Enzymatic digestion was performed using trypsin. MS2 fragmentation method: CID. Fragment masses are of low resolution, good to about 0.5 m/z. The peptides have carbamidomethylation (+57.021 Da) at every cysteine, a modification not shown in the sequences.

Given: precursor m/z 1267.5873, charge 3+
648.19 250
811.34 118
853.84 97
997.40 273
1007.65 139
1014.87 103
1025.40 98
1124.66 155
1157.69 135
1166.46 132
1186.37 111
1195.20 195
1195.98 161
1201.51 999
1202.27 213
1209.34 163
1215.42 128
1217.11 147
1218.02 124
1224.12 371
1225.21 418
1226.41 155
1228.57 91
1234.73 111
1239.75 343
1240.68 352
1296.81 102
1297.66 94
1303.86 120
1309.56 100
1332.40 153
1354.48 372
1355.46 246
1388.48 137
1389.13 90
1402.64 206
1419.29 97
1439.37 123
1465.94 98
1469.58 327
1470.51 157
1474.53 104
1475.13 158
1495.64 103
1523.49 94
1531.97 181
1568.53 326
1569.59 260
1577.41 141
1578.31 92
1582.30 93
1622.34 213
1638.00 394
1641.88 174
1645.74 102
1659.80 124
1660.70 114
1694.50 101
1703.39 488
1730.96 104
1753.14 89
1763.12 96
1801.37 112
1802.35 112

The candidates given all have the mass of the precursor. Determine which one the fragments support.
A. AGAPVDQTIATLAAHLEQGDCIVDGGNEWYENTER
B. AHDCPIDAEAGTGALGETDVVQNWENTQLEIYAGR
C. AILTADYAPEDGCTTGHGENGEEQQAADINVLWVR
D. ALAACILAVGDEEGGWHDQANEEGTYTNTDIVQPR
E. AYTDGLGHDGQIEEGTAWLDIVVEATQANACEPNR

Choose A, AGAPVDQTIATLAAHLEQGDCIVDGGNEWYENTER. Matched fragment ions of the b and y series: 28 for A, 3 for B, 3 for C, 4 for D and 3 for E.

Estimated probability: 99%
Annotation: 648.19 = y5, 811.34 = y6, 997.40 = y7, 1240.68 = y9, 1354.48 = y11, 1469.58 = y12, 1568.53 = y13, 1007.65 = y17(2+), 1296.81 = y22(2+), 1332.40 = y23(2+), 1388.48 = y24(2+), 1439.37 = y25(2+), 1474.53 = y26(2+), 1645.74 = y29(2+), 1703.39 = y30(2+), 1753.14 = y31(2+), 1801.37 = y32(2+), 1201.51 = y32(3+), 1225.21 = y33(3+), 1025.40 = b11, 1659.80 = b17, 1166.46 = b23(2+), 1224.12 = b24(2+), 1402.64 = b28(2+), 1495.64 = b29(2+), 1577.41 = b30(2+), 1157.69 = b23-H2O(2+), 1641.88 = b31(2+) or b17-H2O, 1355.46 = y11+i, 1470.51 = y12+i, 1569.59 = y13+i, 1660.70 = b17+i